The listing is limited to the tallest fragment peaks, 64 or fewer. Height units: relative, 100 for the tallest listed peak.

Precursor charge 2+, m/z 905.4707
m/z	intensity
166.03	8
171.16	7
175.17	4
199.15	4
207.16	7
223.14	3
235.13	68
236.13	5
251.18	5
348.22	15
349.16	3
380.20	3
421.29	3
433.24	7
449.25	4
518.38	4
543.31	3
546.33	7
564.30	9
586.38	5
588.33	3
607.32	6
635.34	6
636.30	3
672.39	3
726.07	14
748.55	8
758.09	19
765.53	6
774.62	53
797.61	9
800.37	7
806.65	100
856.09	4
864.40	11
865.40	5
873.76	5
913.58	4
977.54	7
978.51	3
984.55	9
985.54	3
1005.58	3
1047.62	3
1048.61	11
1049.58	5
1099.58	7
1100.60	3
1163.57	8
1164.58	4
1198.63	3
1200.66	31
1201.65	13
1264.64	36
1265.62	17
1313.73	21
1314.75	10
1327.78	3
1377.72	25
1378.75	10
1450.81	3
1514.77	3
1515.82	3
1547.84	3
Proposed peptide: VVPHITDAIQEWVM[+15.9949]R
Probability: 0.95
Chemical formula: C81H128N22O23S
Calculated monoisotopic mass: 1808.9243 Da
Precursor mass error: +1.4 ppm
Intensity explained: 47%
Cleavages seen: 12 of 14
From protein: CTP synthase 1 (CTPS1, P17812)
Residues: 113-127
Peptide ends: one end was not made by the enzyme
Ions assigned: a2 (171.16), y1 (175.17), b2 (199.15), y3 (421.29), b4 (433.24), a5 (518.38), b5 (546.33), y4 (607.32), y12²⁺ (758.09), y13-H2O²⁺ (797.61), y13²⁺ (806.65), y14²⁺ (856.09), y6 (864.40), y6 M+1 (865.40), y7 (977.54), y7 M+1 (978.51), y8 (1048.61), y8 M+1 (1049.58), y9 (1163.57), y9 M+1 (1164.58), y10 (1264.64), y10 M+1 (1265.62), y11 (1377.72), y11 M+1 (1378.75), y12 (1514.77), y12 M+1 (1515.82)

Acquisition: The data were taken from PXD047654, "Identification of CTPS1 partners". The material is from Homo sapiens. Recorded for this sample: strain: HEK293T; material: cells; extract: GFP-Trap immunoprecipitate, on-bead tryptic digest. Proteins were subjected to digestion with trypsin. For these measurements the instrument was Orbitrap Fusion and fragmentation was done by HCD. Low-resolution MS/MS; allow 0.5 m/z on fragment masses.